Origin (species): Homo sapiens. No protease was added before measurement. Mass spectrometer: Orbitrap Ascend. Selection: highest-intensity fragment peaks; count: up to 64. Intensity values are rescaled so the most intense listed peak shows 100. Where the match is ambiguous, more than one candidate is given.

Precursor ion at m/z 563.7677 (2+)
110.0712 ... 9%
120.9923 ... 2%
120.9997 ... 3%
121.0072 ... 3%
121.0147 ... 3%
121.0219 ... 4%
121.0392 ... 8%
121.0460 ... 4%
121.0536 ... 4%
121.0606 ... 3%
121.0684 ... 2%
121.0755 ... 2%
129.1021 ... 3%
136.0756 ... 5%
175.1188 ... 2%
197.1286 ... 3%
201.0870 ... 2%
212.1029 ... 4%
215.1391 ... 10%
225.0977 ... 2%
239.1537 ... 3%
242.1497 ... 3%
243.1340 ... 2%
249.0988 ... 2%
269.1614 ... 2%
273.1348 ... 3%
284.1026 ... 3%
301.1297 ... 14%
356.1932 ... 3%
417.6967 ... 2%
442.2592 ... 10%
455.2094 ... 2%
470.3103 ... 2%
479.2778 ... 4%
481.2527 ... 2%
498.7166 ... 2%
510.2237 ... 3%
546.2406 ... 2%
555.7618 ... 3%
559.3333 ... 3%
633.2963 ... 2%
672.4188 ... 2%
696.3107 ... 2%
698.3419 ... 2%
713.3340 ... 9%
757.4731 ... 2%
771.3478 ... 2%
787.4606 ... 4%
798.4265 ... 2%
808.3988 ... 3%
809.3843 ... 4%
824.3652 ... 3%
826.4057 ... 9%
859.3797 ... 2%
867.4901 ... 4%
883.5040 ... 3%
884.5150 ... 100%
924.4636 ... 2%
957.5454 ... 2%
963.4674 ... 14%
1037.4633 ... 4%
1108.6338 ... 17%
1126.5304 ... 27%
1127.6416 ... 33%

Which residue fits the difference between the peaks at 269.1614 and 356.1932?
They sit 87.0318 apart, and that matches serine (S) (residue mass 87.0320).

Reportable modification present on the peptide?
No, there is none to report.

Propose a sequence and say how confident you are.
YHQNVESHL
Reliability: 0.99
Next best: none in contention

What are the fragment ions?
110.0712: Imm-H | 136.0756: Imm-Y | 269.1614: y2 | 273.1348: a2 | 301.1297: b2 | 356.1932: y3 | 698.3419: y6 | 771.3478: b6 | 808.3988: y7-H2O | 809.3843: y7-NH3 | 826.4057: y7 | 963.4674: y8 | 1126.5304: p

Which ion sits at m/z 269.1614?
Assignment for m/z 269.1614: y2, i.e. the last 2 residues (HL), charge 1+.

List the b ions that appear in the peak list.
b2 and b6.

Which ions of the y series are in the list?
y2, y3, y6, y7 and y8.

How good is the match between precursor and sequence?
Calculated m/z: 563.7674; error: +0.5 ppm.